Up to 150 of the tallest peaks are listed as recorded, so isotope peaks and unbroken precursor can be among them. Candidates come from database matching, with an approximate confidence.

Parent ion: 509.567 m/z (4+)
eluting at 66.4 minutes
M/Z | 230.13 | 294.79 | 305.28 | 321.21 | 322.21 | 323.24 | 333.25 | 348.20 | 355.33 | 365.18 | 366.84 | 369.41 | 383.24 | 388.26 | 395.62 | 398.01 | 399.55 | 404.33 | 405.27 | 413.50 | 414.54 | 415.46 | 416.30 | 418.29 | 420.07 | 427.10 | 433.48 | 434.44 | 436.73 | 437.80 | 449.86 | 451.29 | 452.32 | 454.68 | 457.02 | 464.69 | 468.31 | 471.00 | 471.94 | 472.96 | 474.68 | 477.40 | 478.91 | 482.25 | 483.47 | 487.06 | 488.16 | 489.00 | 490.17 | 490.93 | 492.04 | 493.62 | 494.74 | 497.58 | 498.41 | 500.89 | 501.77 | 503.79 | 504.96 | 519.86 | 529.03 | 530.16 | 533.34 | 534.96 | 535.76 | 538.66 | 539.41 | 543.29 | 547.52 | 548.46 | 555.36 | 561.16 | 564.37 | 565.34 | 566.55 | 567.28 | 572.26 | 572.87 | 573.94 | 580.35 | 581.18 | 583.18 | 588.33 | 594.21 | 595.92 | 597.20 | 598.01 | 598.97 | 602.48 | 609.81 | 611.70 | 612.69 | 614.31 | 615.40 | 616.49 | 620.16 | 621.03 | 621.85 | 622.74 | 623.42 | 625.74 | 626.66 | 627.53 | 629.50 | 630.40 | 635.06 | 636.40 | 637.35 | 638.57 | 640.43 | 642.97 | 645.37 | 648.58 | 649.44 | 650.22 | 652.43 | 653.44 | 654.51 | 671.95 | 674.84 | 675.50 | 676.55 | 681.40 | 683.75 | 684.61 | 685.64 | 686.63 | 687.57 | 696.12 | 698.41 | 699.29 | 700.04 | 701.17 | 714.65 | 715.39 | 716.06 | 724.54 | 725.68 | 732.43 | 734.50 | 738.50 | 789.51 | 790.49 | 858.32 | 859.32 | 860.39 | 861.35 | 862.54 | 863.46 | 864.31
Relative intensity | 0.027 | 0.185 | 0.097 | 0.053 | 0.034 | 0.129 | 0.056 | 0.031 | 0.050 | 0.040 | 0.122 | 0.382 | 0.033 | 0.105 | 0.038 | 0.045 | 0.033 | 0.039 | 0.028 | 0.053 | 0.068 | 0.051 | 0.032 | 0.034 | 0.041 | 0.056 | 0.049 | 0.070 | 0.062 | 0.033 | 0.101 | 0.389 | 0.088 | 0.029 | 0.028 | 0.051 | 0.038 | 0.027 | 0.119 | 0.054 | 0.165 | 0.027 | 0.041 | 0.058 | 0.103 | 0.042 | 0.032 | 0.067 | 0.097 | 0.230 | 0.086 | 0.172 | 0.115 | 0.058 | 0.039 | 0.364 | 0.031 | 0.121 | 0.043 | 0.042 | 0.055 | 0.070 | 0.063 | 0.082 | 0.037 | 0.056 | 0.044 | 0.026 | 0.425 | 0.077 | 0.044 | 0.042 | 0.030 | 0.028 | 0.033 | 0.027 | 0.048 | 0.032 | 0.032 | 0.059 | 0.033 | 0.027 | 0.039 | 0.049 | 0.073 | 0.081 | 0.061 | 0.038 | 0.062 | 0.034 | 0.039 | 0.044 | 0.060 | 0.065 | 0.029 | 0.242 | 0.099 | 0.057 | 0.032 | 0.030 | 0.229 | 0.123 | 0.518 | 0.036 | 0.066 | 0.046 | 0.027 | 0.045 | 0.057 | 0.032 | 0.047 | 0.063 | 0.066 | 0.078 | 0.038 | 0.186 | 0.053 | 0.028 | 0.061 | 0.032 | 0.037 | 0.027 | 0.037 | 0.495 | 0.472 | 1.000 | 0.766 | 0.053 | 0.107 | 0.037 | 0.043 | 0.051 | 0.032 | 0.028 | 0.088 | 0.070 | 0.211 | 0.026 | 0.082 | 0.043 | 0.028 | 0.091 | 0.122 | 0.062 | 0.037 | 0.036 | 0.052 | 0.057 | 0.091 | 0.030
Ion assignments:
451.29: y1 +K(+304.21)
588.33: y2 +H
294.79: y2^2+
645.37: y3 +G
323.24: y3^2+
732.43: y4 +S
366.84: y4^2+
471.94: y6^2+ +PI
369.41: b1^2+ +(+304.21)-K(+304.21)
490.93: b3^2+ +EN
547.52: b4^2+ +L
652.43: b6^2+ +PI
696.12: b7^2+ +S
724.54: b8^2+ +G
627.53: y3-18
715.39: y4-17 or b8-18^2+
452.32: y1 13C
Call: (+304.21)-K(+304.21)ENLPISGHK(+304.21)
Confidence in the match: 0.99
PTMs: a TMTpro tag on the N-terminus, a TMTpro tag on K1 and a TMTpro tag on K10 | Elemental formula: C73[13C]21H158N18[15N]6O24 | Explained intensity: 25% | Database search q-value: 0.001 | Species: Homo sapiens | Measured neutral mass: 2034.239 Da

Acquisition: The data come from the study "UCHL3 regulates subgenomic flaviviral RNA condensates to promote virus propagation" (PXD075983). Sample from Homo sapiens. The study asks which host proteins associate with Zika virus subgenomic flaviviral RNA (sfRNA) during infection. HEK293 cells expressing a BoxB-tagged sfRNA or a control RNA motif together with the BASU biotin ligase were infected with Zika virus or mock-infected, and biotinylated proteins were captured on streptavidin and quantified by isobaric-labelled LC-MS/MS. Experimental condition: strain: HEK293; material: streptavidin pulldown of cell lysate; extract: biotinylated proteins (BASU proximity labelling, streptavidin enrichment); mixed conditions: ZIKV sfRNA-BoxB or control RNA motif, Zika virus or mock infection. The enzyme used for digestion was trypsin. Spectra were recorded on Q Exactive HF using CID fragmentation. Low-resolution MS/MS; allow 0.5 m/z on fragment masses.